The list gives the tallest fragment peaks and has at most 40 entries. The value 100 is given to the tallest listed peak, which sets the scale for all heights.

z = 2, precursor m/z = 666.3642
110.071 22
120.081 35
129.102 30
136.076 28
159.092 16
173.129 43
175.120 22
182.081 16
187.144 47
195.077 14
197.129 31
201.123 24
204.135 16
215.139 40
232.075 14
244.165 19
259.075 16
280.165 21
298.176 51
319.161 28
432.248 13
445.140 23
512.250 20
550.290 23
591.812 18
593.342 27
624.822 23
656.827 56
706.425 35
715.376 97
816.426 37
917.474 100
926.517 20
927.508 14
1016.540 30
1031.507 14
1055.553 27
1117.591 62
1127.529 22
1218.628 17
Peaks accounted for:
- 129.102: y1-H2O
- 159.092: imm. W
- 173.129: internal TV-CO
- 187.144: a2
- 197.129: b2-H2O
- 201.123: internal TV
- 204.135: y2
- 215.139: b2
- 298.176: b3-H2O
- 319.161: y3
- 432.248: y4
- 512.250: internal PWLD
- 550.290: y10-H2O^2
- 715.376: y6
- 816.426: y7
- 917.474: y8
- 1016.540: y9
- 1117.591: y10
- 1218.628: y11
Peptide matches:
- ITTVTTPWLDGK (prob. 99%)
Mods: none
Elemental formula: C61H98N14O19
Theoretical neutral mass: 1330.7133 Da
Precursor mass error: +0.4 ppm
Matched intensity: 60%
Cleavages seen: 9 of 11
Neutral mass: 1330.714 Da
Peptide ends: one end was not made by the enzyme
Order taken from the database: P7-W8, G11-K12

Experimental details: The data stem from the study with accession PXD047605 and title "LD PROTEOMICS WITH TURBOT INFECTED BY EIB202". Biological source: Scophthalmus maximus. Peptides were produced with trypsin as the protease. MS/MS on Q Exactive HF, fragmentation by HCD.